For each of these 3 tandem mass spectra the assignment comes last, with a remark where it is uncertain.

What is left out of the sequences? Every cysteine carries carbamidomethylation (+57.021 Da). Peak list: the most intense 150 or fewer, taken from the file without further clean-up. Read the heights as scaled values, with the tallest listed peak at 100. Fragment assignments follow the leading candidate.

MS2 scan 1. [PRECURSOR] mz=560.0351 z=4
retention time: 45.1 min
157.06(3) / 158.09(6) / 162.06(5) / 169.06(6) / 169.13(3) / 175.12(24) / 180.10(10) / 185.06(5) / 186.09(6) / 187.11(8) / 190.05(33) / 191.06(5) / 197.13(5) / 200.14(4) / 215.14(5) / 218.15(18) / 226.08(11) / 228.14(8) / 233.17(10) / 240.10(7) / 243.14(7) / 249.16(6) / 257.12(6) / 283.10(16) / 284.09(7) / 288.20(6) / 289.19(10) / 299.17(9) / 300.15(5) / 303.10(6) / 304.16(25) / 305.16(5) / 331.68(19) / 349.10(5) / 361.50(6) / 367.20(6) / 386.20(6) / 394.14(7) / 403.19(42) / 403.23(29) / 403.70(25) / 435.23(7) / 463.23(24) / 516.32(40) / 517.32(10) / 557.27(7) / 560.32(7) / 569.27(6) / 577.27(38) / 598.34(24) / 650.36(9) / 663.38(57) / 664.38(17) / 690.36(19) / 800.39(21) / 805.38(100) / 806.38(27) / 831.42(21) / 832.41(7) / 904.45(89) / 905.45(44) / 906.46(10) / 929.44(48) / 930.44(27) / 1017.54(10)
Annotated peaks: 218.15 (y2+ +AK), 289.19 (y3+ +A), 403.23 (y4+ +N), 516.32 (y5+ +I), 663.38 (y6+ +F), 197.13 (b2+ +(+26.02)-LG), 463.23 (b4+ +EH), 577.27 (b5+ +N), 690.36 (b6+ +I), 805.38 (b7+ +D), 904.45 (b8+ +V), 1017.54 (b9+ +L), 200.14 (y2-H2O+), 386.20 (y4-NH3+), 169.13 (a2+), 435.23 (a4+), 215.14 (internal-LE-CO), 228.14 (internal-NI), 243.14 (internal-LE), 257.12 (internal-NAA), 299.17 (internal-INA), 300.15 (internal-LEG), 517.32 (y5+ 13C), 664.38 (y6+ 13C), 806.38 (b7+ 13C), 905.45 (b8+ 13C), 906.46 (b8+ 13C2)
Ranking:
1. (+26.02)-LGEHNIDVLEGNEQFINAAK, 0.85
From protein: Trypsin (P00761)

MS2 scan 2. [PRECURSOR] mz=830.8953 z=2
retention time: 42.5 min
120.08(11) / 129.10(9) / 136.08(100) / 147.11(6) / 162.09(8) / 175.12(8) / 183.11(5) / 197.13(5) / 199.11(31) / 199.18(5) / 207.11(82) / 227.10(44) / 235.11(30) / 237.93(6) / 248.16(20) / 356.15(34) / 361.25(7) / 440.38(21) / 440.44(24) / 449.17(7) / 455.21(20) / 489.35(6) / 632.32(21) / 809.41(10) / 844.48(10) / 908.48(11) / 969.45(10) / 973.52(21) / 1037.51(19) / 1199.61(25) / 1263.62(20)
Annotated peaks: 147.11 (y1+ +K), 248.16 (y2+ +T), 361.25 (y3+ +L), 809.41 (y7+), 908.48 (y8+ +V), 1037.51 (y9+ +E), 1263.62 (y11+ +PE), 632.32 (y11++), 235.11 (b2+ +SF), 129.10 (y1-H2O+), 844.48 (y8-CH4SO+), 973.52 (y9-CH4SO+), 207.11 (a2+), 199.11 (internal-PE-CO), 227.10 (internal-PE), 356.15 (internal-PEE), 449.17 (internal-VS(+27.99)SM(+15.99)), 455.21 (internal-PEEV), 120.08 (imm F), 136.08 (imm Y)
Ranking:
1. SFYPEEVS(+27.99)SM(+15.99)VLTK, 0.45
2. SFYPEEVSS(+27.99)M(+15.99)VLTK, 0.45
Localization is not certain.
From protein: Heat shock cognate 71 kDa protein (HSPA8, P11142)

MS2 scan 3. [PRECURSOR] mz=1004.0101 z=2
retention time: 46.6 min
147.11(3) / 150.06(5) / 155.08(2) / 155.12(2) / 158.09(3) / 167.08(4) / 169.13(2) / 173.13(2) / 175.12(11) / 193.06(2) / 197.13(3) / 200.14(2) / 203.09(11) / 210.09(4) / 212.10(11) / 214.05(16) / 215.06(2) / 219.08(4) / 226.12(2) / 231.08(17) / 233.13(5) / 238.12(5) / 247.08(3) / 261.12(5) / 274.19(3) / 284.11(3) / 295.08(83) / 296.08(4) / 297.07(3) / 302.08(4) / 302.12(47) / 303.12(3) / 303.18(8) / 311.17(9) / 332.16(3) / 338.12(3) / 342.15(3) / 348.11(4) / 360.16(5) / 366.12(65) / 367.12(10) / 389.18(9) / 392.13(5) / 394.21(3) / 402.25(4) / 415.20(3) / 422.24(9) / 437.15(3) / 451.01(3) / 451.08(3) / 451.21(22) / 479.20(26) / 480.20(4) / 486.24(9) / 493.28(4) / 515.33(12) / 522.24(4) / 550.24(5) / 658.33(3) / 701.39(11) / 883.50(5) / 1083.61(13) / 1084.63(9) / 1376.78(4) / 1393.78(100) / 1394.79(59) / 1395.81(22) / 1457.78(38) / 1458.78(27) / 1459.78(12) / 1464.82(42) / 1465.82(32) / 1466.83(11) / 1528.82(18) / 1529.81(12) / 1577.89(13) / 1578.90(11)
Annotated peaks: 175.12 (y1+ +R), 303.18 (y3+ +GA), 402.25 (y4+ +V), 515.33 (y5+ +L), 701.39 (y7+ +GE), 1457.78 (y14+), 1528.82 (y15+ +A), 295.08 (b2+ +M(+31.99)M), 366.12 (b3+ +A), 479.20 (b4+ +I), 550.24 (b5+ +A), 158.09 (y1-NH3+), 883.50 (y9-CH4SO+), 1083.61 (y11-CH4SO+), 1393.78 (y14-CH4SO+), 1464.82 (y15-CH4SO+), 348.11 (b3-H2O+), 338.12 (a3+), 451.21 (a4+), 522.24 (a5+), 311.17 (internal-PNV), 296.08 (b2+ 13C), 367.12 (b3+ 13C), 480.20 (b4+ 13C), 1394.79 (y14-CH4SO+ 13C), 1458.78 (y14+ 13C), 1459.78 (y14+ 13C2), 1465.82 (y15-CH4SO+ 13C), 1466.83 (y15-CH4SO+ 13C2), 1529.81 (y15+ 13C)
Ranking:
1. M(+31.99)MAIAPNVTVM(+15.99)VGELVGAR, 0.50
2. MM(+31.99)AIAPNVTVM(+15.99)VGELVGAR, 0.40
Localization is not certain.
From protein: Nucleolar protein 58 (NOP58, Q9Y2X3)

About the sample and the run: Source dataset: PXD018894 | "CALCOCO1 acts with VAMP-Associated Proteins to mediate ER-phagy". The sample originates from Homo sapiens. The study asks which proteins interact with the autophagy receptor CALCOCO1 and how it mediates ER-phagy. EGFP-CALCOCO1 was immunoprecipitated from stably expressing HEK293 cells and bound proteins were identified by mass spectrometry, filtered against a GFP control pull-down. Recorded for this sample: strain: Flp-In T-REx HEK293; material: cell lysate; genotype: stable expression of EGFP-CALCOCO1; treatment: bait: EGFP-CALCOCO1; extract: GFP immunoprecipitate. Proteins were digested with trypsin. MS/MS on Q Exactive, fragmentation by HCD.